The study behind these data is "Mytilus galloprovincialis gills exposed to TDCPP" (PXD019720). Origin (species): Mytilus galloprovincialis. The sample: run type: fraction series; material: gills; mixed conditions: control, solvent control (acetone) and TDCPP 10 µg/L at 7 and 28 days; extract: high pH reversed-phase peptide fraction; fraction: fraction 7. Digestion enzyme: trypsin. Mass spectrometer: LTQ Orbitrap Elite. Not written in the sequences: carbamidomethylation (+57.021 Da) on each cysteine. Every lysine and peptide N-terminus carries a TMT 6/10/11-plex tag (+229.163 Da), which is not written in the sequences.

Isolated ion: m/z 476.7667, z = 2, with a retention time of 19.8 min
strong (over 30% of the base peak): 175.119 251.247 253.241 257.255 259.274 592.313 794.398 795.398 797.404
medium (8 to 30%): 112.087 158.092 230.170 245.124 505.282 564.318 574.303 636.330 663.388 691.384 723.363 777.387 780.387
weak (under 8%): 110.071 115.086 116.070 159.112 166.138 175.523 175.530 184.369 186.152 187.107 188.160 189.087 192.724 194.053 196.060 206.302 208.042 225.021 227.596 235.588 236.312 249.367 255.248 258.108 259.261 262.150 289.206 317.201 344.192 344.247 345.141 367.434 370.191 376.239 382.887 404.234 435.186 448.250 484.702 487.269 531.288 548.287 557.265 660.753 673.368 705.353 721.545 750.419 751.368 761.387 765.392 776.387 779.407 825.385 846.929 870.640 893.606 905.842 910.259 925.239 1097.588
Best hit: SSTSVSR
Confidence in the match: 98%
Runners-up: -
Chemical formula: C35[13C]4H70N11[15N]O15; Calculated mass: 951.5188 Da; Mass error: +0.0 ppm; Explained intensity: 33%; Protein: Small ribosomal subunit protein eS19 (MGAL_10B044516, A0A8B6HL62); Residues: 94-100; Measured neutral mass: 951.519 Da; Residues whose order the peaks leave open: none
Explained peaks:
imm(R-NH3) 112.087
y1-NH3 158.092
y1 175.119
tag ion 230.170
y2-NH3 245.124
y2 262.150
a1 289.206
b1 317.201
y3-NH3 344.192
a2 376.239
b2 404.234
y4 448.250
b3-H2O 487.269
b3 505.282
y5-H2O 531.288
a4 564.318
b4-H2O 574.303
b4 592.313
y6 636.330
a5 663.388
b5-H2O 673.368
b5 691.384